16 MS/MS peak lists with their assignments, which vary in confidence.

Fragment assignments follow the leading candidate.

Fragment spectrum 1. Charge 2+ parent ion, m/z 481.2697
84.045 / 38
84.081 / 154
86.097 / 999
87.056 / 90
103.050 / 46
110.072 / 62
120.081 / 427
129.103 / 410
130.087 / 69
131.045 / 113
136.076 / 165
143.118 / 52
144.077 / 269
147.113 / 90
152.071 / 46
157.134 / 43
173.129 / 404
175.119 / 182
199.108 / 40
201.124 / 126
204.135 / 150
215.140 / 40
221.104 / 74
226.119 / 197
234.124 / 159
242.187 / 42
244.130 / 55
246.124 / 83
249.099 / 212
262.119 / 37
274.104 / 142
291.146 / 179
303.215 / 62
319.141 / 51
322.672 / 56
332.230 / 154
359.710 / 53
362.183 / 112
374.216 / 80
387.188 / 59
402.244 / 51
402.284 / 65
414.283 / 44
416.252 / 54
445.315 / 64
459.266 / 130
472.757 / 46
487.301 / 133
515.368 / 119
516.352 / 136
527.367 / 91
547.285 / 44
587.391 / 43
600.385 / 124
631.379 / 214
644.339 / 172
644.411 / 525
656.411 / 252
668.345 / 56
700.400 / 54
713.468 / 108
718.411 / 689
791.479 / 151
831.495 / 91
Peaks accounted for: y_1 (147.11) | y_2 (204.14) | y_3 (332.23) | y_4 (445.32) | y_5 (516.35) | y_6 (631.38) | y_7 (718.41) | y_7^2+ (359.71) | y_8 (831.50) | y_8^2+ (416.25) | y_1-H2O (129.10) | y_1-NH3 (130.09) | y_7-H2O (700.40) | a_2 (215.14) | SDA internal (274.10) | LSDA internal (387.19) | immonium K-NH3 (84.08) | immonium L/I (86.10)
Interpretation: [Acetyl]-SLSDALKGK with an M+1 precursor, fairly high

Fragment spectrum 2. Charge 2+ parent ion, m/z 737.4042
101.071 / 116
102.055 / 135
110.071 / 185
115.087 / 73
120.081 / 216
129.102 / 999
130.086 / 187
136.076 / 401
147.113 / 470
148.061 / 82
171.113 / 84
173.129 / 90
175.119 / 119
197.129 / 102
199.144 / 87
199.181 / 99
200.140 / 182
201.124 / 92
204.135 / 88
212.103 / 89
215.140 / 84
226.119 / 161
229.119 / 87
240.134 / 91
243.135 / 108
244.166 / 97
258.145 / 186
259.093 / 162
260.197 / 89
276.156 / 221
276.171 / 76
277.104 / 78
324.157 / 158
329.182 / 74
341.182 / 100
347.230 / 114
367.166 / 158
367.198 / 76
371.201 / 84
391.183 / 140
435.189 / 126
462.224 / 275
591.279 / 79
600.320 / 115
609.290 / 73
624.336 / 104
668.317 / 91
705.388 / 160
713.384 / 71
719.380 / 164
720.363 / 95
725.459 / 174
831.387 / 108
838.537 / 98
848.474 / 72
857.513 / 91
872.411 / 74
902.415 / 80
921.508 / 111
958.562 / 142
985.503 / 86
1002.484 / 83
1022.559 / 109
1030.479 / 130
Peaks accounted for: none
Interpretation: not identified

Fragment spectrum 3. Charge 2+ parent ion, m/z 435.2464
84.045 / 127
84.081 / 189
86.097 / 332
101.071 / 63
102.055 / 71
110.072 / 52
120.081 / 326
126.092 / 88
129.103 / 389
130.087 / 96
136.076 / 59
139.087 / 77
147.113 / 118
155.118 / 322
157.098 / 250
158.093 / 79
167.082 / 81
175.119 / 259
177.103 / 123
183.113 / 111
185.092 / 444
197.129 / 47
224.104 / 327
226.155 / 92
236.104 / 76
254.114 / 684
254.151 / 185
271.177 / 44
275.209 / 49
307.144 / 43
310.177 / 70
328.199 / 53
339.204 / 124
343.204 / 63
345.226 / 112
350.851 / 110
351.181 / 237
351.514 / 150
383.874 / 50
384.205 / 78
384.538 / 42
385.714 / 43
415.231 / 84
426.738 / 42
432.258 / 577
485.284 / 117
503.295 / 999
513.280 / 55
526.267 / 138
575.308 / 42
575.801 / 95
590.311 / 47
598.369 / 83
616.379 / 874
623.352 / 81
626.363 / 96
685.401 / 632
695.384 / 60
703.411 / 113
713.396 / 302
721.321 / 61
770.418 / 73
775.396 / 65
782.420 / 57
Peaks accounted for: none
Interpretation: no peptide assigned

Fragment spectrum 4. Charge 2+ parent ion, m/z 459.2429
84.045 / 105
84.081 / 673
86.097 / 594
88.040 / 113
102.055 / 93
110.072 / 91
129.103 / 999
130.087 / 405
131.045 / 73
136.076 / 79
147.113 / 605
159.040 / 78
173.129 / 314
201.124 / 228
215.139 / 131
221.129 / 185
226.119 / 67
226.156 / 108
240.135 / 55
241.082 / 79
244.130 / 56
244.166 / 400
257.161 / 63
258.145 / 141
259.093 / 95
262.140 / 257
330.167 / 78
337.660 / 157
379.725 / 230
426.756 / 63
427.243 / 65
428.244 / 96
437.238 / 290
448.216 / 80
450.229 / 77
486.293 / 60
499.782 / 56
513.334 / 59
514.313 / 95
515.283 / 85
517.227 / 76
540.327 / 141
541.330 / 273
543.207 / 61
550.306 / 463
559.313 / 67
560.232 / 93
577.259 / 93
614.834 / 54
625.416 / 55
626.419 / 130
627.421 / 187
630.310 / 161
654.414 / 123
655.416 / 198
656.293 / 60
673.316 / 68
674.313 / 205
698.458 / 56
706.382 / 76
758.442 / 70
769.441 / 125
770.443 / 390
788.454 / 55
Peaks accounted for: none
Interpretation: no confident match

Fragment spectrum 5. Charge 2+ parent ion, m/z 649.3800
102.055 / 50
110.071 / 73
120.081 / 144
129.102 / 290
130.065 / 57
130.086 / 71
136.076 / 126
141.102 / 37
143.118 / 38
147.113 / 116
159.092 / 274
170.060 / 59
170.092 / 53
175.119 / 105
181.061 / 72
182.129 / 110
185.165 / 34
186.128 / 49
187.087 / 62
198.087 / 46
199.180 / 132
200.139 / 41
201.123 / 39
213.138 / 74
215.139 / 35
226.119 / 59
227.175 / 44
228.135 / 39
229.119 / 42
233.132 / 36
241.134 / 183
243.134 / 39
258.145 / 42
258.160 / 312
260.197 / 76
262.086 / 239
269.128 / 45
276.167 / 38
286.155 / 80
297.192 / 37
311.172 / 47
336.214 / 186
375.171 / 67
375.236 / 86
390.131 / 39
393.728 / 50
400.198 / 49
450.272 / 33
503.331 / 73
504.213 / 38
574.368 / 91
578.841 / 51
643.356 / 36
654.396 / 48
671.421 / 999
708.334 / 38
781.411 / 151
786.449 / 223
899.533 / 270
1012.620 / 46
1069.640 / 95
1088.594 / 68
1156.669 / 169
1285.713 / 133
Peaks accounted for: y_1 (147.11) | y_2 (260.20) | y_4 (574.37) | y_5 (671.42) | y_5^2+ (336.21) | y_6 (786.45) | y_6^2+ (393.73) | y_7 (899.53) | y_7^2+ (450.27) | y_8 (1012.62) | y_1-H2O (129.10) | y_1-NH3 (130.09) | y_5-NH3 (654.40) | immonium E (102.06) | immonium W (159.09)
Interpretation: [Acetyl]-EILLN[Deamidated]PKWIK with an M+1 precursor, fairly high

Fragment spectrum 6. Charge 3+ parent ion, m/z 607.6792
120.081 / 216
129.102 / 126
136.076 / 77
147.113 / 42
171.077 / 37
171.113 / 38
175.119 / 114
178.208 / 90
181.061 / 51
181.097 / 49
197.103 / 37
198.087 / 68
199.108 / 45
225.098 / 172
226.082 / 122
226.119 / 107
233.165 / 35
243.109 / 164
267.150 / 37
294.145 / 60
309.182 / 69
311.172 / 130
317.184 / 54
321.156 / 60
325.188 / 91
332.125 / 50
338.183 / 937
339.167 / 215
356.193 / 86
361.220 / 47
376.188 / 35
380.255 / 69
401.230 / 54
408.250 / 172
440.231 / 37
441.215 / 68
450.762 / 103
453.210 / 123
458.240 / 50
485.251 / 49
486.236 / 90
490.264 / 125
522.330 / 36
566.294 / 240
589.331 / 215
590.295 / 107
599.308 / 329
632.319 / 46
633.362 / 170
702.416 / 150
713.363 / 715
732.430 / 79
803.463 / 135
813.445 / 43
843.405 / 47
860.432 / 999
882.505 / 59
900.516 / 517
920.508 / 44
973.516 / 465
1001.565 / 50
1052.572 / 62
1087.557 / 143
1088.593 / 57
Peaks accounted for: none
Interpretation: unidentified

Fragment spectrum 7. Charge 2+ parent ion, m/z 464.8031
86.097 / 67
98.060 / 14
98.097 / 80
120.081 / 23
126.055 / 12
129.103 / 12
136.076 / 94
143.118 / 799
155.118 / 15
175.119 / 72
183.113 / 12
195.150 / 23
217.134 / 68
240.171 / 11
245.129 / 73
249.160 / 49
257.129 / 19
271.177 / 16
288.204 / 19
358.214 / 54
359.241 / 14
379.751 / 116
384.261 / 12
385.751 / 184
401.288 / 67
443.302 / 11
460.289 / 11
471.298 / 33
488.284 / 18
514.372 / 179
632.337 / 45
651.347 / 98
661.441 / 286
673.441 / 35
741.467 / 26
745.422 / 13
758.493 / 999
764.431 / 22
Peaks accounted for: none
Interpretation: none found

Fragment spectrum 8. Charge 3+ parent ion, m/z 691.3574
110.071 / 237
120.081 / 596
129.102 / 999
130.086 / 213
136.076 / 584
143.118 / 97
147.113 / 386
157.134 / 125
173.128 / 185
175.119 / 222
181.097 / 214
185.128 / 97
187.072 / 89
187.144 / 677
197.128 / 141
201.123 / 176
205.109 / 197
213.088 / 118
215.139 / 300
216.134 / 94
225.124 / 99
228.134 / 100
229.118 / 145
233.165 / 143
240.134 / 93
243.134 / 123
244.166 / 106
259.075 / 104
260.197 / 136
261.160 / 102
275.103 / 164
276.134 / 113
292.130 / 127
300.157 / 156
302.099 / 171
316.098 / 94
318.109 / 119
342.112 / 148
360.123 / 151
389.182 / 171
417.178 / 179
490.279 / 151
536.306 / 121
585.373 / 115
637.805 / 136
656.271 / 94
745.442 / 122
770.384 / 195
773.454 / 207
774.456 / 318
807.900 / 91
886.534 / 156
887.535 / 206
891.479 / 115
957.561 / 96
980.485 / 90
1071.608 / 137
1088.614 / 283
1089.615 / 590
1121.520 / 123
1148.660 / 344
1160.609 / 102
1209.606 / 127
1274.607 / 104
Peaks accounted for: none
Interpretation: no confident match

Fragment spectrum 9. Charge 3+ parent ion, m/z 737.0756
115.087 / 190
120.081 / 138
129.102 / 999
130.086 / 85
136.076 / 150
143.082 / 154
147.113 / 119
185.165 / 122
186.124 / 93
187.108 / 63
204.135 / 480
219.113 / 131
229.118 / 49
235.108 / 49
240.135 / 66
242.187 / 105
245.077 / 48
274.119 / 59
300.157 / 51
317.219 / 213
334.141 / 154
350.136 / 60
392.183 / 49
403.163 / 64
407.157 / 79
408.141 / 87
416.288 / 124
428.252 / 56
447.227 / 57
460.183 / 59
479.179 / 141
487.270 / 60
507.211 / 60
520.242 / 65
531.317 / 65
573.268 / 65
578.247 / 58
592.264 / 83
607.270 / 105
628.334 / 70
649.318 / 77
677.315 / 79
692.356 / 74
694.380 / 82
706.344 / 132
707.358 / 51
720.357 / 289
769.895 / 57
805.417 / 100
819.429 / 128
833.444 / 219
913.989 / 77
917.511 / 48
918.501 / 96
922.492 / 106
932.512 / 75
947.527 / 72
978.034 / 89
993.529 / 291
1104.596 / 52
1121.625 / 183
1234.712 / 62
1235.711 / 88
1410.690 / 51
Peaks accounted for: y_1 (147.11) | y_2 (204.14) | y_3 (317.22) | y_4 (416.29) | y_5 (531.32) | y_6 (694.38) | y_8 (922.49) | y_9 (993.53) | y_10 (1121.63) | y_11 (1234.71) | y_1-H2O (129.10) | y_1-NH3 (130.09) | y_2-H2O (186.12) | y_2-NH3 (187.11) | y_10-NH3 (1104.60) | ADL internal (300.16) | DLY internal (392.18) | DEY internal (408.14) | IKAD internal (428.25) | DEYA internal (479.18) | DLYD internal (507.21) | immonium Y (136.08) | y_11 13C (1235.71)
Interpretation: [Acetyl]-VLKDEYALIKADLYDVIGK with an M+1 precursor, high

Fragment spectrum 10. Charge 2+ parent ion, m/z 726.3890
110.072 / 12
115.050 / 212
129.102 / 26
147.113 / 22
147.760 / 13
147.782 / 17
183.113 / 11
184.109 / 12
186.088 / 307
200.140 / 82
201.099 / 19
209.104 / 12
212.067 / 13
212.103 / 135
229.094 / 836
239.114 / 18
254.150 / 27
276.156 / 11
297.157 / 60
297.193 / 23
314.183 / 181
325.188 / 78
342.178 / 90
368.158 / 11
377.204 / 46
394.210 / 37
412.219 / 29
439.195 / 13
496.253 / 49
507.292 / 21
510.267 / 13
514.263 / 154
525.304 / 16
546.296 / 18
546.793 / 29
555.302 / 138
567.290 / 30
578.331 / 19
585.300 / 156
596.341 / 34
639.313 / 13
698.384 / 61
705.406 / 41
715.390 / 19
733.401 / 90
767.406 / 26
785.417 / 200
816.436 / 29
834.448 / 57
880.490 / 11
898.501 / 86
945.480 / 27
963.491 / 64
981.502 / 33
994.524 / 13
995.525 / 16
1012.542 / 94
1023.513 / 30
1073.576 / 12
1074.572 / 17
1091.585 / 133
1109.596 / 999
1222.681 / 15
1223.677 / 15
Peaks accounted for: none
Interpretation: not identified

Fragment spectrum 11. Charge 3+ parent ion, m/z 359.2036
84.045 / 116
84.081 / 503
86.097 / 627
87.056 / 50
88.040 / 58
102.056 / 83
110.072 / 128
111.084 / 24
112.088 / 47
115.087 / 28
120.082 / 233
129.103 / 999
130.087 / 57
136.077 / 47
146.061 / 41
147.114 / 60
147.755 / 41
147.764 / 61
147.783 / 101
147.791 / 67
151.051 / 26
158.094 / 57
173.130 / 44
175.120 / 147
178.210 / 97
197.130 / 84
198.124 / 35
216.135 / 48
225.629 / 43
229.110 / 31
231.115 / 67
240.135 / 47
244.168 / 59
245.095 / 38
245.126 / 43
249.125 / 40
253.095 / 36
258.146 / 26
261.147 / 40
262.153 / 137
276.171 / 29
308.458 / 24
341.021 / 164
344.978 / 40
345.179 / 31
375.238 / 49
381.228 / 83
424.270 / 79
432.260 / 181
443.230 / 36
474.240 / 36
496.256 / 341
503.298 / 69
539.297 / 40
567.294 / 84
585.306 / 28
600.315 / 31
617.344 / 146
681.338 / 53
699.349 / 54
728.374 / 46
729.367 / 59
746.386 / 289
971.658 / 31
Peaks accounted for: y_1 (147.11) | y_3 (375.24) | y_5 (617.34) | y_6 (746.39) | b_2 (216.14) | y_1-H2O (129.10) | y_1-NH3 (130.09) | y_5-NH3 (600.32) | y_6-H2O (728.37) | y_6-NH3 (729.37) | b_2-H2O (198.12) | immonium E-H2O (84.05) | immonium K-NH3 (84.08) | immonium L/I (86.10) | immonium E (102.06)
Interpretation: KSIEIEN[Deamidated]LK with an M+1 precursor, fairly high

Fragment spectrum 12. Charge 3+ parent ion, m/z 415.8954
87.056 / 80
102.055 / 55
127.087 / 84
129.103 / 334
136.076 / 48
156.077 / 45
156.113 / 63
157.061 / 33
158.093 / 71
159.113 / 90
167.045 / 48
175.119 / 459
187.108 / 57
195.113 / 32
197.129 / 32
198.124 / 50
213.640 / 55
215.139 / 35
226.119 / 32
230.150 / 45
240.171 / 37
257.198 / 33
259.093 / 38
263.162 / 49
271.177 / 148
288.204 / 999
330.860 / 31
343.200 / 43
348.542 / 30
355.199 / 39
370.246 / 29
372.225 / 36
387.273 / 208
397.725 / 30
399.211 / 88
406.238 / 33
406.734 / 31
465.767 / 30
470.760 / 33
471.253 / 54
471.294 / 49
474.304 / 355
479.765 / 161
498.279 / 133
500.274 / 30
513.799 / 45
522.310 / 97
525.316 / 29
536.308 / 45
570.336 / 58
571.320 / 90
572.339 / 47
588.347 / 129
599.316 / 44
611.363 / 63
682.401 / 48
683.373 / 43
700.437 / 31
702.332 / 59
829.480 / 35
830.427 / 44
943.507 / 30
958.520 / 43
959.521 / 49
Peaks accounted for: none
Interpretation: unassigned

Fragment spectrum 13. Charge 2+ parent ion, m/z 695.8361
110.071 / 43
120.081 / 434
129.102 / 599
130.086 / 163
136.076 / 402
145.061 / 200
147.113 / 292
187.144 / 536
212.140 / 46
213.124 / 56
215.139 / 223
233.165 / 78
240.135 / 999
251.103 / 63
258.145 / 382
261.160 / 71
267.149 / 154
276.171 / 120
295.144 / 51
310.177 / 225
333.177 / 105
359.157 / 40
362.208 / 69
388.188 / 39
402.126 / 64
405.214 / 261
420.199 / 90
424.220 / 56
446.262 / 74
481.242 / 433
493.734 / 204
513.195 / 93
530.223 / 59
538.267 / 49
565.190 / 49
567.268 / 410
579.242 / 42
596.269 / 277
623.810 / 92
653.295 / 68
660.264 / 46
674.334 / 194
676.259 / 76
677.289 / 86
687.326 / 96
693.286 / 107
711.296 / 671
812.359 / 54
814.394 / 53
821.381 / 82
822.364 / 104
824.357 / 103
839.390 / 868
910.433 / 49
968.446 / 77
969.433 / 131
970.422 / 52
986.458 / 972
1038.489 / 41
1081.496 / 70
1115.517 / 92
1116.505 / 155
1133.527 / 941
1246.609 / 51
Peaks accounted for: y_1 (147.11) | y_2 (310.18) | y_3 (424.22) | y_4 (481.24) | y_5 (596.27) | y_6 (711.30) | y_7 (839.39) | y_7^2+ (420.20) | y_8 (986.46) | y_8^2+ (493.73) | y_9 (1133.53) | y_9^2+ (567.27) | y_10 (1246.61) | y_10^2+ (623.81) | y_1-H2O (129.10) | y_1-NH3 (130.09) | y_5-NH3 (579.24) | y_6-H2O (693.29) | y_7-H2O (821.38) | y_7-NH3 (822.36) | y_8-H2O (968.45) | y_8-NH3 (969.43) | y_9-H2O (1115.52) | y_9-NH3 (1116.51) | IF-CO internal (233.17) | IF internal (261.16) | FF-CO internal (267.15) | FK internal (276.17) | FF internal (295.14) | KDD internal (359.16) | DDGN internal (402.13) | FFKD internal (538.27) | immonium F (120.08) | immonium Y (136.08) | y_8-NH3 13C (970.42)
Interpretation: [Acetyl]-TIFFKDDGNYK with an M+1 precursor, high

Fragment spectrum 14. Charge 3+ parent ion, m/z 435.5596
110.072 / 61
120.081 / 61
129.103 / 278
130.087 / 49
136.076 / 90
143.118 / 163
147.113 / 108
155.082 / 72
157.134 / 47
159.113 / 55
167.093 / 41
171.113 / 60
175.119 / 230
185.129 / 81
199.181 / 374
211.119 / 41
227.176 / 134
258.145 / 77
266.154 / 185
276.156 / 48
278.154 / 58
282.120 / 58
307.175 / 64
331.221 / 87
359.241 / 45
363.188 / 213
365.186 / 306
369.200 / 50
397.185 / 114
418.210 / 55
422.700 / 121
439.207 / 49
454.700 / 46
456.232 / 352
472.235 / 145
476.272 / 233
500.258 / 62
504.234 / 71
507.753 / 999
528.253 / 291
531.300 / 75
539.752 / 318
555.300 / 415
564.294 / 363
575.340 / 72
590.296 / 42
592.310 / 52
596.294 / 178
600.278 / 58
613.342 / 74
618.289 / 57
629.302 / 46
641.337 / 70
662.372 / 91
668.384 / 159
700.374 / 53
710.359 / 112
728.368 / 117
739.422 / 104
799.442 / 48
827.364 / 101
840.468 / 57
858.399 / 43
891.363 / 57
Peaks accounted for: y_1 (175.12) | y_5^2+ (365.19) | y_6^2+ (422.70) | y_8^2+ (539.75) | y_9^2+ (596.29) | b_2 (227.18) | y_6-NH3 (827.36) | a_2 (199.18) | immonium F (120.08) | immonium Y (136.08)
Interpretation: LIFSN[Deamidated]PFYFR, high

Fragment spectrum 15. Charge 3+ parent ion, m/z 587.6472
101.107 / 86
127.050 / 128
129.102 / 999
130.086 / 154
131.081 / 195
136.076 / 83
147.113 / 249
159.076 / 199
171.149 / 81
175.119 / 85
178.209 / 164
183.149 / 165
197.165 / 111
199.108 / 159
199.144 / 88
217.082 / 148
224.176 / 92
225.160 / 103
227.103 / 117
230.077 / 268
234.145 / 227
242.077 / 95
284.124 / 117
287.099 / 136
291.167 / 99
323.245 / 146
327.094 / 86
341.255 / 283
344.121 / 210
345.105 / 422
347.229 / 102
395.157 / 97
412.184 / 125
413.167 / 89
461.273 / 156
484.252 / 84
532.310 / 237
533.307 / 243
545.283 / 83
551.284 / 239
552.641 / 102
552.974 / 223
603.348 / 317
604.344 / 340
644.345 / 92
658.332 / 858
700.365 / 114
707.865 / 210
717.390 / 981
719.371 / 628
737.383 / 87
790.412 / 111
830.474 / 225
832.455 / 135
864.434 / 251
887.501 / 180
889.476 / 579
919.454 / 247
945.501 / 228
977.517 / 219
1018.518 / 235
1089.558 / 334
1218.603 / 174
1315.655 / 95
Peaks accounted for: none
Interpretation: no peptide assigned

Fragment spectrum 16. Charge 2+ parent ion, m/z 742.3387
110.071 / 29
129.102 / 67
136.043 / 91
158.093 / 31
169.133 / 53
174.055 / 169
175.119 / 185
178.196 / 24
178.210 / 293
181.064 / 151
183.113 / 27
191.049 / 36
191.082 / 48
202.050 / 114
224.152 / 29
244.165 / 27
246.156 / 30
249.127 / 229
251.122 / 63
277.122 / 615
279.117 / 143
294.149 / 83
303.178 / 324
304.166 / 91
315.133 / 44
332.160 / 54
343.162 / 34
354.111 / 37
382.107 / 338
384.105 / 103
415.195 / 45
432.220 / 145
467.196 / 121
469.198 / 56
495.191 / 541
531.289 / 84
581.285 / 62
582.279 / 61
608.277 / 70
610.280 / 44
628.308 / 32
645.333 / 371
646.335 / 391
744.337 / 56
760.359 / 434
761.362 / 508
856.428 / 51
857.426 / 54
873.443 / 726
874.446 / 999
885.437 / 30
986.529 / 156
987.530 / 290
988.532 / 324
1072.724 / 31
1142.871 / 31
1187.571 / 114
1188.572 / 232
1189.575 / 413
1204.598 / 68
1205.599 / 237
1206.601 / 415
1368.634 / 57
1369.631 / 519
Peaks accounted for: none
Interpretation: unidentified

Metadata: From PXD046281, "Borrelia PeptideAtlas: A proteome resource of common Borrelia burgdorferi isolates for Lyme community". The sample comes from Borreliella burgdorferi.